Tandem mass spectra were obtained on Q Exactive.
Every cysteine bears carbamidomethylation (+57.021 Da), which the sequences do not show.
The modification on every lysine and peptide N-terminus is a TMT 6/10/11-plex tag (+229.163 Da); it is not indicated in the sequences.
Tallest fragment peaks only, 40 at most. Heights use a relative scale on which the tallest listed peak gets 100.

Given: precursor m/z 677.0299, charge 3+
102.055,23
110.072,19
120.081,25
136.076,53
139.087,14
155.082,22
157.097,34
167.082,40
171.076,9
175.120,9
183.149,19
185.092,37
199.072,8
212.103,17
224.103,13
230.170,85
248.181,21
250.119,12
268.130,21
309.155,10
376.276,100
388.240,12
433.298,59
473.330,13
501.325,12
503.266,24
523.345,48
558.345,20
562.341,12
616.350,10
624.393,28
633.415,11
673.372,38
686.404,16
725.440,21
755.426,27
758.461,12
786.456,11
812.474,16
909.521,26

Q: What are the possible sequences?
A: ASIGQS[Phospho]PGLPSTTFK 0.99

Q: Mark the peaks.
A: y1 = 376.276, y2 = 523.345, y3 = 624.393, y4 = 725.440, y5 = 812.474, y6 = 909.521, b2 = 388.240, b3 = 501.325, b4 = 558.345, b5 = 686.404, b6-H3PO4 = 755.426, a3 = 473.330, immonium F = 120.081, whole tag = 230.170

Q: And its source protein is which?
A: Regulation of nuclear pre-mRNA domain-containing protein 2 (RPRD2, Q5VT52), residues 609 to 623.